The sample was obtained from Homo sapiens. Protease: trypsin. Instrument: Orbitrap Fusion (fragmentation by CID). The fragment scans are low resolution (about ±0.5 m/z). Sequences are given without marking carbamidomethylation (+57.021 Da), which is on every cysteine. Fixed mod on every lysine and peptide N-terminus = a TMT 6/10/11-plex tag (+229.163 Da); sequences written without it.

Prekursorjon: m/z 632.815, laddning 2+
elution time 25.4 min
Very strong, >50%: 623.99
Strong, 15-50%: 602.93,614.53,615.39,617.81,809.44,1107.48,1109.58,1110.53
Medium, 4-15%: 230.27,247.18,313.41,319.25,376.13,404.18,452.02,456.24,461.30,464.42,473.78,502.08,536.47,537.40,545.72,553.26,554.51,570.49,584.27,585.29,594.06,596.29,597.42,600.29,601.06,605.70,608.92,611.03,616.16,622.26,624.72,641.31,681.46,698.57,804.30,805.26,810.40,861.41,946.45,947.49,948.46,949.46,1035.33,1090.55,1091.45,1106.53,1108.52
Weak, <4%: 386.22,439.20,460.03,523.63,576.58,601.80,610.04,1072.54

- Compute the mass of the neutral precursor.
  1263.615 Da, i.e. (m/z − 1.00728) × 2.

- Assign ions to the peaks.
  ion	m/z
y3	319.25
b2-H2O	386.22
b2	404.18
y4-NH3	439.20
y4	456.24
b3	461.30
b9++	545.72
y5	584.27
a4	596.29
precursor-H2O++	623.99
y6	641.31
b5	681.46
y7	804.30
b6	809.44
b6 iso1	810.40
y8	861.41
b7	946.45
b7 iso1	947.49
y9	948.46
y9 iso1	949.46
b9-H2O	1072.54
b9	1090.55
b9 iso1	1091.45

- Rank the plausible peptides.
  SSGYGQHGSR
Posterior probability: 0.99